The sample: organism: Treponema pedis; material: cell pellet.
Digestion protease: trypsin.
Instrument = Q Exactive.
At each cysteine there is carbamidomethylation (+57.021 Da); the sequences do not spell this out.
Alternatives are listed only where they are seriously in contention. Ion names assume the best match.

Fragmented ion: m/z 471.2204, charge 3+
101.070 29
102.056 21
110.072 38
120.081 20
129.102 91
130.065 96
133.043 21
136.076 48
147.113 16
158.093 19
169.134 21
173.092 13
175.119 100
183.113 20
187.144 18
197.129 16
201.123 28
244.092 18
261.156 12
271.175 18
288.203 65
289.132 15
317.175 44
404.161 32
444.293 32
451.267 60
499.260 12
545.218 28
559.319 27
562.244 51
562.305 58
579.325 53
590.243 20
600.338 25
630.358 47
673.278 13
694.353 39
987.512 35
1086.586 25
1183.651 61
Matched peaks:
101.07  imm(Q)
133.04  a1+
136.08  imm(Y)
158.09  y1-NH3+
175.12  y1+
271.18  y2-NH3+
288.20  y2+
289.13  b2+
404.16  b3+
451.27  y3+
562.24  a4+
579.33  y4+
590.24  b4+
694.35  y5+
Sequence: CKDWQDQYLR
P(correct): 0.98
Mods: only the fixed ones; Molecular formula: C61H90N18O19S; Matched intensity: 41%; From protein: Protein GrpE (grpE, S5ZVZ4); Measured neutral mass: 1410.639 Da; Stretches of unproven order: C1-K2